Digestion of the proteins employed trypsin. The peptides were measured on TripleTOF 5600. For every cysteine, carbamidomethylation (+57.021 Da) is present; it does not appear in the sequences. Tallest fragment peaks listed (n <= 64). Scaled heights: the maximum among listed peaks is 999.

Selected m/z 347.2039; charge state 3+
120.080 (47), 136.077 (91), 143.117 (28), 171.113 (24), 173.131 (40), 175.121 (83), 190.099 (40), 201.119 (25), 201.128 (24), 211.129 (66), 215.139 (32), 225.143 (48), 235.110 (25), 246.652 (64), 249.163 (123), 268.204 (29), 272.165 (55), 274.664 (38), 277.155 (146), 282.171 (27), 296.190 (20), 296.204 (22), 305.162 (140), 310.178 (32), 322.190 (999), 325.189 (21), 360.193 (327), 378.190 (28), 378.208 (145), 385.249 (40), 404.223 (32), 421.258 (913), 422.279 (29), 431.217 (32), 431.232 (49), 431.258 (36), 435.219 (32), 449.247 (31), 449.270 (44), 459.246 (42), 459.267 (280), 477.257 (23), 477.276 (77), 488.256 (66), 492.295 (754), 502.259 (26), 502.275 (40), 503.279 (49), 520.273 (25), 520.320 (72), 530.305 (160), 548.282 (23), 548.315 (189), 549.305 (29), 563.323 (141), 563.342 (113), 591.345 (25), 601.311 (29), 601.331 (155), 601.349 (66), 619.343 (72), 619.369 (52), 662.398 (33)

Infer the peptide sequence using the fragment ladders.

Given a precursor m/z of 347.2039 and a charge of 3+, the neutral mass equals 1038.590 Da.

We read the y series from the C-terminus, starting from water plus a proton (19.018):
y1 175.121: +156.103 = R
y2 322.190: +147.069 = F
y3 421.258: +99.068 = V
y4 492.295: +71.037 = A
y5 563.323: +71.028 = A
y6 662.398: +99.075 = V
Beyond the last y ion, up to the whole peptide (MH+): 377.20 = a stretch of undetermined residues

b series, N-terminal residue first, counted from a proton (1.007):
b2 277.155: +276.148 = a gap that may be L/I + Y (this step gives no order)
b3 378.208: +101.053 = T
b4 477.276: +99.068 = V
b5 548.315: +71.039 = A
b6 619.343: +71.028 = A
What remains between the final b ion and the whole peptide (MH+, less water)? 402.24 = a stretch of undetermined residues

These singly charged ions give only part of the sequence: {276.148}TVAAVFR.

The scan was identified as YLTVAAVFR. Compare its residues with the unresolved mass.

YL accounts for the 276.148 gap (calc. 276.147).
The peptide's calculated mass is 1038.586 Da.

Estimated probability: 99%
Labelled peaks:
322.19: y2
421.26: y3
492.30: y4
360.19: b3-H2O
459.27: b4-H2O
548.32: b5
530.31: b5-H2O
601.33: b6-H2O
277.16: b2
378.21: b3
563.32: y5
305.16: y2-NH3
249.16: a2
136.08: imm Y
175.12: y1
477.28: b4
619.34: b6
520.32: a5
211.13: y3^2
246.65: y4^2
272.17: TVA internal
120.08: imm F
385.25: LTVA internal
662.40: y6
215.14: LT internal
404.22: y3-NH3
143.12: VA-CO internal
282.17: y5^2
171.11: VA internal